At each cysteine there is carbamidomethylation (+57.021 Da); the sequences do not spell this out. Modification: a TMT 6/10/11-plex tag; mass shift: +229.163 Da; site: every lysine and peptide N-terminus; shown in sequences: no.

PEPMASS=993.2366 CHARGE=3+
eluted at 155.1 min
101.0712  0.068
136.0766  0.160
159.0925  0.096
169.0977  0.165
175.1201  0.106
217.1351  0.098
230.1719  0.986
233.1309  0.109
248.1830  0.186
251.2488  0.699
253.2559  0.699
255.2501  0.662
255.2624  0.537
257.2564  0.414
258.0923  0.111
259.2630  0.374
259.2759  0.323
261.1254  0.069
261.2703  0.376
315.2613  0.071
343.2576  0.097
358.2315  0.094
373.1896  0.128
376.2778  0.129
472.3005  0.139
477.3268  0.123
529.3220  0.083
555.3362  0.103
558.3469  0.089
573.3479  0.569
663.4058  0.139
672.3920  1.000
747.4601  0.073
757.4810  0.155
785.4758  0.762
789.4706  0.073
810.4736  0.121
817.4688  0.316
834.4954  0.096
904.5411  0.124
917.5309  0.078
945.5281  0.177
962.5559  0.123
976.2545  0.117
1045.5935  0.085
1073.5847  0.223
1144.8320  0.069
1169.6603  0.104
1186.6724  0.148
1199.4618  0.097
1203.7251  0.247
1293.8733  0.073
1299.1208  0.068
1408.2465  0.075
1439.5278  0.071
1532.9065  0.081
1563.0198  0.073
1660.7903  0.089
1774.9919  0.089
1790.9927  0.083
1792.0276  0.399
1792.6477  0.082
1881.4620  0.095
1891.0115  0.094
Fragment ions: y1 +R 175.1201, y6 904.5411, y9 +SLV 1203.7251, y14 1792.0276, b1 +L 343.2576, b2 +E 472.3005, b3 +T 573.3479, b5 +PF 817.4688, b6 +Q 945.5281, b7 +Q 1073.5847, b8 +I 1186.6724, b3-H2O 555.3362, b8-NH3 1169.6603, a1 315.2613, a5 789.4706, a6 917.5309, a7 1045.5935, internal-PFQ 373.1896, Q immonium 101.0712, Y immonium 136.0766, whole tag 230.1719
Peptide call: LETPFQQIPYSQISLVSKPTSR
Confidence: probable, 90%
Modifications: only the fixed ones; Calculated mass: 2976.6690 Da; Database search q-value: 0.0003; Protein match: Vitellogenin domain-containing protein (MGAL_10B060088, A0A8B6F476); Location: 1981-2002; Precursor neutral mass: 2976.688 Da; Residues the ladder does not order: P4-F5, P9-I13, S14-V16, S17-S21

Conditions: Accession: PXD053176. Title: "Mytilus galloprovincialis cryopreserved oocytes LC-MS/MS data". The sample derives from Mytilus galloprovincialis. Sample details: material: oocytes; multiplexed conditions: seawater control, DMSO 1.5 M, ethylene glycol 1.5 M, each cryoprotectant with flash freezing or monitored slow freezing; fraction: 8. The protein sample was treated with trypsin for digestion. Acquired on LTQ Orbitrap Elite.